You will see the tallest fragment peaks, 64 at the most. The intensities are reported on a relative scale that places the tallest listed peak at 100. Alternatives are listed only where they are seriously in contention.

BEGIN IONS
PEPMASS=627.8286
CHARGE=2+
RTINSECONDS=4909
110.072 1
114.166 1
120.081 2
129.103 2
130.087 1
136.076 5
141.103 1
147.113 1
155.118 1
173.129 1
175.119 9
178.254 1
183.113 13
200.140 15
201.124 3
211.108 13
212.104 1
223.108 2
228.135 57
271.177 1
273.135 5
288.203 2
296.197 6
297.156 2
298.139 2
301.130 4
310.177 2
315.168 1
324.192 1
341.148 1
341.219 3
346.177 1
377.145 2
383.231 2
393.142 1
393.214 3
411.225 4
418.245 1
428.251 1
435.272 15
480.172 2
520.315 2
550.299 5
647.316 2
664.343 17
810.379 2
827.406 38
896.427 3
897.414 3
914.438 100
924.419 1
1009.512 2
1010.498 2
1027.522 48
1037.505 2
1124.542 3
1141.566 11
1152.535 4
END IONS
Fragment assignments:
120.081  imm(F)
136.076  imm(Y)
173.129  internal IS-CO
175.119  y1
183.113  internal IS-H2O
200.140  a2
201.124  internal IS
211.108  b2-NH3
228.135  b2
271.177  y2-NH3
288.203  y2
297.156  internal NIS-H2O
315.168  internal NIS
324.192  b3-NH3
341.219  b3
377.145  internal NDF
393.142  internal YND
411.225  b4-NH3
418.245  y3-NH3
428.251  b4
435.272  y3
480.172  internal SYND
550.299  y4
647.316  y5-NH3
664.343  y5
810.379  y6-NH3
827.406  y6
896.427  y7-H2O
897.414  y7-NH3
914.438  y7
1009.512  y8-H2O
1010.498  y8-NH3
1027.522  y8
1124.542  y9-NH3
1141.566  y9
Possible sequences:
1. LNISYNDFIR (0.99)
Calculated monoisotopic mass: 1253.6404 Da; Mass error: +1.8 ppm; Matched intensity: 89%; Backbone bonds with an ion: 9 of 9; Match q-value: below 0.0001; Observed mass: 1253.643 Da; Residues the ladder does not order: none

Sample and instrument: Derived from Moorella thermoacetica ATCC 39073. Recorded for this sample: strain: ATCC 39073. The protease here was trypsin. Acquired on Orbitrap Fusion Lumos with HCD.